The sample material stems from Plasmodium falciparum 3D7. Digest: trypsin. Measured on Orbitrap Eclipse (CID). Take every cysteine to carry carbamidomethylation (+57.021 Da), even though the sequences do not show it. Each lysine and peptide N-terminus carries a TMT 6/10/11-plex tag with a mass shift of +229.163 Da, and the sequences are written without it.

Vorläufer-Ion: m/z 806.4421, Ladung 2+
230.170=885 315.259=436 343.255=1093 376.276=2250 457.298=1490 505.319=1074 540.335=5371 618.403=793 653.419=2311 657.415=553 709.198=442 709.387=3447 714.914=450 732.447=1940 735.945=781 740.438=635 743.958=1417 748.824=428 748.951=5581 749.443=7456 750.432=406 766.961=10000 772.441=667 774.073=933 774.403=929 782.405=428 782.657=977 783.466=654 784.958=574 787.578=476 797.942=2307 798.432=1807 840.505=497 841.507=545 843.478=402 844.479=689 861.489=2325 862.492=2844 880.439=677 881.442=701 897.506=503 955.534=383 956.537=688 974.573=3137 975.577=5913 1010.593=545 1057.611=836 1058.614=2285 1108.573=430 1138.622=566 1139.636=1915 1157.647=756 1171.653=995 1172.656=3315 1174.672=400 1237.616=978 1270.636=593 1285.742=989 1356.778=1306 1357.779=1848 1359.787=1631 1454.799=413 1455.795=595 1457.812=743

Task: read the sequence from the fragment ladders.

The precursor appears at m/z 806.4421 with charge 2+; its neutral mass is 1610.870 Da.

In the y series, reading runs from the C-terminus and begins at water plus a proton (19.018):
y1 376.276: +357.258 = K(+229.16)
y2 505.319: +129.043 = E
y3 618.403: +113.084 = L/I
y4 732.447: +114.044 = N
y5 861.489: +129.042 = E
y6 974.573: +113.084 = L/I
From the last y ion to the whole peptide (MH+): 637.30 = an open gap

For the b series, read from the N-terminus and start from a proton (1.007):
b1 343.255: +342.248 = L/I with the terminal +229.16
b2 457.298: +114.043 = N
b? 880.439: +423.141 = an open gap

Across the two ladders, b 457.298 to the complement of y 974.573: 181.01 = T(+79.97)

INT[Phospho]IENLEK is the matched peptide, and its calculated mass is 1610.869 Da. Note that the steps do not separate L from I.

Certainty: 99%
Ions assigned: 230.17 (intact tag), 315.26 (a1), 343.26 (b1), 376.28 (y1), 457.30 (b2), 505.32 (y2), 540.34 (b3-H3PO4), 618.40 (y3), 653.42 (b4-H3PO4), 732.45 (y4), 843.48 (y5-H2O), 861.49 (y5), 880.44 (b5), 881.44 (b5+i), 974.57 (y6), 1057.61 (y7-H3PO4), 1138.62 (b8-H3PO4), 1171.65 (y8-H3PO4)